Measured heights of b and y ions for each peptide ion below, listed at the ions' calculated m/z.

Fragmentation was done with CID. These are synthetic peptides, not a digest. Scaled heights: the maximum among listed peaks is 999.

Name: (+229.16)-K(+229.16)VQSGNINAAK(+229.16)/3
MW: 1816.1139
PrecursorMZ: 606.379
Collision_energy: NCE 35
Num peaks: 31
188.642 10 y1^2
294.218 40 b1^2
316.700 20 y4^2
343.752 70 b2^2
376.276 280 y1
407.781 140 b3^2
430.264 50 y6^2
447.313 290 y2
451.297 80 b4^2
479.808 110 b5^2
502.290 30 y8^2
518.350 250 y3
536.829 999 b6^2
566.320 40 y9^2
587.428 100 b1
593.371 649 b7^2
615.854 50 y10^2
632.393 450 y4
650.393 529 b8^2
686.497 350 b2
721.430 150 b10^2
745.477 110 y5
814.555 70 b3
859.520 40 y6
901.587 10 b4
916.541 50 y7
958.609 20 b5
1003.573 60 y8
1072.651 40 b6
1131.632 20 y9
1185.736 30 b7

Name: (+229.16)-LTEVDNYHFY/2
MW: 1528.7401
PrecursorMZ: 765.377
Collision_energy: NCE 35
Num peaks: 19
329.150 50 y2
343.254 140 b1
444.302 20 b2
466.208 140 y3
543.730 20 y8^2
573.345 80 b3
594.254 20 y9^2
601.306 999 b8^2
629.272 30 y4
672.413 70 b4
674.840 639 b9^2
743.315 200 y5
787.440 330 b5
858.342 20 y6
901.483 280 b6
957.410 20 y7
1064.546 979 b7
1187.500 30 y9
1201.605 80 b8

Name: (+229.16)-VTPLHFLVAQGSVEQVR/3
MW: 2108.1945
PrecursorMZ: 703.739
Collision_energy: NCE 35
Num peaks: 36
274.187 20 y2
329.239 10 b1
389.245 410 b5^2
402.246 60 y3
430.286 30 b2
462.779 609 b6^2
487.257 40 y9^2
519.321 999 b7^2
527.339 10 b3
531.289 170 y4
568.855 699 b8^2
593.333 20 y11^2
604.374 360 b9^2
630.357 90 y5
640.423 280 b4
666.867 40 y12^2
668.403 739 b10^2
717.389 170 y6
735.397 30 y13^2
740.430 110 b12^2
774.410 589 y7
777.482 120 b5
789.964 60 b13^2
840.465 10 y15^2
854.485 190 b14^2
902.469 380 y8
918.514 160 b15^2
924.550 30 b6
968.049 160 b16^2
973.506 519 y9
1037.635 20 b7
1072.575 270 y10
1136.703 20 b8
1185.659 100 y11
1207.740 10 b9
1332.727 40 y12

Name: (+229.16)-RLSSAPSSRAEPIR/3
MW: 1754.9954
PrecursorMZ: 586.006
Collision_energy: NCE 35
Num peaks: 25
175.119 120 y1
337.213 20 b4^2
371.222 20 y6^2
372.732 30 b5^2
385.256 589 y3
386.271 270 b1
414.738 40 y7^2
421.258 20 b6^2
458.254 60 y8^2
464.774 20 b7^2
499.355 30 b2
506.780 30 y9^2
508.290 40 b8^2
514.298 40 y4
542.299 90 y10^2
621.859 120 b10^2
629.331 80 y12^2
673.419 50 b4
686.381 879 b11^2
734.907 50 b12^2
741.437 10 y6
744.457 60 b5
791.449 999 b13^2
928.541 10 b7
1015.573 20 b8

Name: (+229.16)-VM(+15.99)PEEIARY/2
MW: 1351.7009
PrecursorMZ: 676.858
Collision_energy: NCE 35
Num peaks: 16
329.239 358 b1
338.182 37 y2
409.219 37 y3
476.274 308 b2
512.742 49 y8^2
522.303 579 y4
573.327 25 b3
586.321 999 b8^2
651.346 358 y5
702.369 197 b4
780.389 25 y6
831.412 469 b5
877.441 432 y7
944.496 160 b6
1015.533 136 b7
1024.477 345 y8

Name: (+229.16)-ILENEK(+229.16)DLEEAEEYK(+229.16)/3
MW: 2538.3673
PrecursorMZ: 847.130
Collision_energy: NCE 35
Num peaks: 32
343.254 130 b1
376.276 140 y1
456.338 80 b2
539.339 170 y2
585.381 90 b3
593.366 60 b6^2
650.879 999 b7^2
668.382 160 y3
699.424 40 b4
707.421 200 b8^2
771.943 240 b9^2
797.424 130 y4
828.466 410 b5
836.464 120 b10^2
856.461 80 y10^2
868.461 210 y5
871.982 90 b11^2
920.983 50 y11^2
936.504 220 b12^2
978.004 170 y12^2
997.504 150 y6
1001.025 140 b13^2
1042.525 110 y13^2
1082.557 90 b14^2
1099.068 420 y14^2
1126.547 80 y7
1185.724 20 b6
1239.631 280 y8
1300.751 20 b7
1354.658 40 y9
1542.878 10 b9
1671.921 10 b10